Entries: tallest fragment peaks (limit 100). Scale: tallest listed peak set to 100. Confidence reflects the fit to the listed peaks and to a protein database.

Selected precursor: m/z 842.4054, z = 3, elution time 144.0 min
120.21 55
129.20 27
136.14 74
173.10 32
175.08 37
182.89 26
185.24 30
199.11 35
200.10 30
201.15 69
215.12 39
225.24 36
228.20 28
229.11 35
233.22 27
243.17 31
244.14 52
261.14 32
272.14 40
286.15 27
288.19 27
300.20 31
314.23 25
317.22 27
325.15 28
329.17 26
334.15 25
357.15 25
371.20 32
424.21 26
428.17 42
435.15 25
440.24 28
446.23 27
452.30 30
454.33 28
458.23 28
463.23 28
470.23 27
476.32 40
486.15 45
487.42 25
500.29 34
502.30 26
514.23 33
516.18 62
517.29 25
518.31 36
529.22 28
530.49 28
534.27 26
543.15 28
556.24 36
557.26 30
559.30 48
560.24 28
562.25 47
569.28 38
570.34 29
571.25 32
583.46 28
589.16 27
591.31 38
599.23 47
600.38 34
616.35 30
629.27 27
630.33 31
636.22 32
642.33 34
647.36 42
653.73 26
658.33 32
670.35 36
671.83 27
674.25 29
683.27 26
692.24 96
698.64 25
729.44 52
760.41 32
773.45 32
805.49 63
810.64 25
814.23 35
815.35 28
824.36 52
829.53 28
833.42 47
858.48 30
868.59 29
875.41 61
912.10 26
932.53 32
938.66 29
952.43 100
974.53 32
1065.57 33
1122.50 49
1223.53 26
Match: W[Dioxidation]DEVGVDVVAEATGLFLTDETAR - about even, 45%; or W[Dioxidation]DEVGVDVVAEATGIFLTDETAR - about even, 45%
Mass alone cannot separate the I and L versions.
Fragment ions (best match): 120.21 [imm. F]; 175.08 [y1]; 228.20 [y2-H2O]; 329.17 [y3-H2O]; 334.15 [b2]; 435.15 [a3]; 458.23 [y4-H2O]; 463.23 [b3]; 476.32 [y4]; 534.27 [a4]; 562.25 [b4]; 591.31 [y5]; 616.35 [b11++]; 674.25 [y6-H2O]; 692.24 [y6]; 805.49 [y7]; 833.42 [b7]; 932.53 [b8]; 952.43 [y8]; 1065.57 [y9]; 1122.50 [y10]; 1223.53 [y11]

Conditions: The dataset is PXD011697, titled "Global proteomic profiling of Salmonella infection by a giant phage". Sample conditions: organism: Salmonella enterica serovar Typhimurium; material: cells; medium: M9CA medium with glucose. The enzyme used for digestion was trypsin. Instrument: Orbitrap Fusion Lumos. Fragment tolerance: 0.5 m/z.